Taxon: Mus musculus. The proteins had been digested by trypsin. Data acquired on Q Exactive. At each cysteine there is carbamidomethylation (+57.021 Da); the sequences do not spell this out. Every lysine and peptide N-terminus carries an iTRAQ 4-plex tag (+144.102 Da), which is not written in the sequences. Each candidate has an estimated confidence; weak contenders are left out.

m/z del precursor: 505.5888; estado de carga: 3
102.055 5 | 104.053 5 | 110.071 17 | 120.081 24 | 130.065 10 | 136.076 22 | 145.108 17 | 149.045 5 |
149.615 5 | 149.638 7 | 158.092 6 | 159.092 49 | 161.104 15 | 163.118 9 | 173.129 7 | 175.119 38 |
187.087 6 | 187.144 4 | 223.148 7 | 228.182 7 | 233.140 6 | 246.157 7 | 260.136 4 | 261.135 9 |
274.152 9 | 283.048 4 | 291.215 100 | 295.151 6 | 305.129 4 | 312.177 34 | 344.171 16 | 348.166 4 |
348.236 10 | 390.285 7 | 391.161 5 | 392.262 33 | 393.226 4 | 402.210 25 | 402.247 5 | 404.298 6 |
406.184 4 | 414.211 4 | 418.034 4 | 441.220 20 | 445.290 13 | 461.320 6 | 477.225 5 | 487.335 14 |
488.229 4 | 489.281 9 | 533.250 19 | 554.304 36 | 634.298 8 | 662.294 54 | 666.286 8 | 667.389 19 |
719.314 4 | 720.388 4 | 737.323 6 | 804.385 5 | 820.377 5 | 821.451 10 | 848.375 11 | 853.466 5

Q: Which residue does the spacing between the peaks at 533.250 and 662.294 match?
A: Between the peaks lies a gap of 129.044, matching glutamate (E), for which the residue mass is 129.043.

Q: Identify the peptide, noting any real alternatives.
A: EQMEWLIEHR
Confidence: high, 99%
Also possible: none found

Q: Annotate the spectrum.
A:
* 662.29 = b4
* 159.09 = imm W
* 175.12 = y1
* 554.30 = y4
* 312.18 = y2
* 402.21 = b2
* 441.22 = y3
* 667.39 = y5
* 533.25 = b3
* 110.07 = imm H
* 145.11 = tag ion
* 848.38 = b5
* 274.15 = b1
* 634.30 = a4
* 246.16 = a1
* 158.09 = y1-NH3
* 295.15 = y2-NH3
* 102.06 = imm E
* 853.47 = y6
* 820.38 = a5
* 104.05 = imm M

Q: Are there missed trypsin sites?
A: No missed cleavages.

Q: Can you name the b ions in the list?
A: b1, b2, b3, b4 and b5.

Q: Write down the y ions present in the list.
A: y1, y2, y3, y4, y5 and y6.

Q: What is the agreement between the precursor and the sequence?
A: The expected m/z is 505.5896, making the error -1.6 ppm.